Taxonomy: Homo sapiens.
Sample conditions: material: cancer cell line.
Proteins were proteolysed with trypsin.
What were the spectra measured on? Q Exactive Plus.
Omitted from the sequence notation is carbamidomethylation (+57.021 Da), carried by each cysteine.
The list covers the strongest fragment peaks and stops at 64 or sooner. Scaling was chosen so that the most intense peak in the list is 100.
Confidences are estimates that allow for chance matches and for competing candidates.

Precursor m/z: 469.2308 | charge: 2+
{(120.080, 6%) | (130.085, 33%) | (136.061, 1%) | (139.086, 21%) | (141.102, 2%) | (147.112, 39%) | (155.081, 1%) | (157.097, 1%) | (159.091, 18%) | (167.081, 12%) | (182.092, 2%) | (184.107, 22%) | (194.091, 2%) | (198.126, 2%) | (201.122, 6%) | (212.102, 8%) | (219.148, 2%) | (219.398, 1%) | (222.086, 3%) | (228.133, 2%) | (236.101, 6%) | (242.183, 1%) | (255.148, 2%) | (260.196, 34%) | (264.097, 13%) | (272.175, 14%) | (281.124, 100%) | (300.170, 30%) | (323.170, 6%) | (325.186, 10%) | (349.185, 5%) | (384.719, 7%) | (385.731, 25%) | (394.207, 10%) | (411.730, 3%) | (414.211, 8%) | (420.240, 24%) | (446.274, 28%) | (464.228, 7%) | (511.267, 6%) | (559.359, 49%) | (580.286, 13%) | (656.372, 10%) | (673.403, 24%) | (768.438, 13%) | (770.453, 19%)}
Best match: S[Phospho]PNLWLK
Posterior probability: 0.99
PTMs: phosphorylation on S1; Chemical formula: C41H65N10O13P; Calculated mass: 936.4470 Da; Mass error: +0.0 ppm; Cleavages seen: 6 of 6; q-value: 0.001; Species: Homo sapiens; Observed mass: 936.447 Da
Peak identities:
{(120.080, 6%) ? | (130.085, 33%) y1-NH3 | (136.061, 1%) ? | (139.086, 21%) ? | (141.102, 2%) ? | (147.112, 39%) y1 | (155.081, 1%) ? | (157.097, 1%) ? | (159.091, 18%) immonium W | (167.081, 12%) b2-H3PO4 | (182.092, 2%) ? | (184.107, 22%) int. PN-CO | (194.091, 2%) ? | (198.126, 2%) ? | (201.122, 6%) ? | (212.102, 8%) int. PN | (219.148, 2%) ? | (219.398, 1%) ? | (222.086, 3%) ? | (228.133, 2%) int. NL | (236.101, 6%) ? | (242.183, 1%) ? | (255.148, 2%) ? | (260.196, 34%) y2 | (264.097, 13%) ? | (272.175, 14%) int. LW-CO | (281.124, 100%) b3-H3PO4 | (300.170, 30%) int. LW | (323.170, 6%) ? | (325.186, 10%) int. PNL | (349.185, 5%) ? | (384.719, 7%) ? | (385.731, 25%) y6++ | (394.207, 10%) b4-H3PO4 | (411.730, 3%) ? | (414.211, 8%) int. NLW | (420.240, 24%) p-H3PO4++ | (446.274, 28%) y3 | (464.228, 7%) ? | (511.267, 6%) int. PNLW | (559.359, 49%) y4 | (580.286, 13%) b5-H3PO4 | (656.372, 10%) y5-NH3 | (673.403, 24%) y5 | (768.438, 13%) ? | (770.453, 19%) y6}